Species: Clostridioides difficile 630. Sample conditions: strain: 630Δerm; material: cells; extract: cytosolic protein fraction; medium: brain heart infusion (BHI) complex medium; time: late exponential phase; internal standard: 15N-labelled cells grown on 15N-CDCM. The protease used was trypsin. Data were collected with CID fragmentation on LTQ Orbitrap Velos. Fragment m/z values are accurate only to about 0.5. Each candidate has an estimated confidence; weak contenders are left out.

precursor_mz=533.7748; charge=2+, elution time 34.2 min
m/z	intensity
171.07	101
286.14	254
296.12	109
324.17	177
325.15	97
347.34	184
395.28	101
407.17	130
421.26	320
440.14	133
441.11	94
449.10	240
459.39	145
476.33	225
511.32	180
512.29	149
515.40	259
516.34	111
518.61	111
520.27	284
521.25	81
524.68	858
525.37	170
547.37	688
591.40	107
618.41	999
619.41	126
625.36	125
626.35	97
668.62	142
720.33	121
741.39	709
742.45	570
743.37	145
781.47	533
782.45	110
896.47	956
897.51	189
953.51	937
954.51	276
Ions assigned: y3 (347.34); y4 (476.33); y5 (547.37); y6 (618.41); y7 (781.47); y8 (896.47); y9 (953.51); b2 (171.07); b3 (286.14); b5 (520.27); b6 (591.40); b7 (720.33); y4-NH3 (459.39); a4 (421.26); precursor-H2O^2 (524.68); b5 iso1 (521.25); y6 iso1 (619.41); y7 iso1 (782.45); y8 iso1 (897.51); y9 iso1 (954.51)
Proposed sequence: IGDYAAESIK (confidence 99%)
Precursor error: +0.8 ppm; Share of listed intensity explained: 66%; Bond coverage: 7 of 9; Protein's organism: Clostridioides difficile; Order not shown by the fragments: S8-K10